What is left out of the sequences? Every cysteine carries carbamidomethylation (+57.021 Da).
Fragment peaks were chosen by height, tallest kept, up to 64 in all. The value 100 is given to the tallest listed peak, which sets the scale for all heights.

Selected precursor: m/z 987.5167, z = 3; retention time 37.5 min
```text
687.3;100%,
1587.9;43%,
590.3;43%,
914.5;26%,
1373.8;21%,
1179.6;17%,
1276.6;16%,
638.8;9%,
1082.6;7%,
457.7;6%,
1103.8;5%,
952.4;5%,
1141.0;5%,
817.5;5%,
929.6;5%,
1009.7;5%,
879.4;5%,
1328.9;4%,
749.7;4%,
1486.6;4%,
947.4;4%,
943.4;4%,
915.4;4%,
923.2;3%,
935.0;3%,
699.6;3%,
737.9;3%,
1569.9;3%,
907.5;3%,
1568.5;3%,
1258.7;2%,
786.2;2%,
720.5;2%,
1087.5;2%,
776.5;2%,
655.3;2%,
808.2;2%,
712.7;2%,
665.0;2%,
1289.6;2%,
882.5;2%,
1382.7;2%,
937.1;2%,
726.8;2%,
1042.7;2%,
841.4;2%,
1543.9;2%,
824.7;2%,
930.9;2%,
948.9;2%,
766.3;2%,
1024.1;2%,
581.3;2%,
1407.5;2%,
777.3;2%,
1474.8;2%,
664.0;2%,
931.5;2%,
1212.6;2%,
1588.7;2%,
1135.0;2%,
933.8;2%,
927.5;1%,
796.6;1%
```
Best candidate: IKTTVNTTGAAGNVSATPPPPAPPPSGSGTSK
Posterior probability: 0.90
Alternative assignments: none in contention
Modified residues: none
Chemical formula: C127H210N36O45
Theoretical neutral mass: 2959.5251 Da
Error: +1.1 ppm
Share of listed intensity explained: 75%
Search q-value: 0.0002
From protein: Gamma-aminobutyric acid receptor subunit alpha-4 (Gabra4, Q9D6F4)
Organism: Mus musculus
Explained peaks: 687.3 is y(15)^2, 1587.9 is b(17), 590.3 is y(13)^2, 914.5 is y(10), 1373.8 is y(15), 1179.6 is y(13), 1276.6 is y(14), 638.8 is y(14)^2, 1082.6 is y(12), 457.7 is y(10)^2, 817.5 is y(9), 1328.9 is b(14), 1486.6 is b(16), 915.4 is y(10) M+1, 737.9 is y(16)^2, 1569.9 is b(17)-H2O, 1258.7 is y(14)-H2O, 720.5 is y(8), 665.0 is b(14)^2, 882.5 is b(19)-H2O^2, 1474.8 is y(16), 1588.7 is b(17) M+1

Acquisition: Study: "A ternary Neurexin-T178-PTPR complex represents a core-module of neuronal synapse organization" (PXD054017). Species listed for the study: Mus musculus and Rattus norvegicus. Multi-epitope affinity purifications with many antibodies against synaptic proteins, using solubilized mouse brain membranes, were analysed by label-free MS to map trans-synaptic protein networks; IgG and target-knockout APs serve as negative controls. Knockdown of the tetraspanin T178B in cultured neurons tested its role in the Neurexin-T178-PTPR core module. The sample: material: brain membrane fraction; treatment: affinity purification with anti-GBRA1; method: Orbitrap Elite, CID top10. Proteins were proteolysed with trypsin. Fragment masses are of low resolution, good to about 0.5 m/z.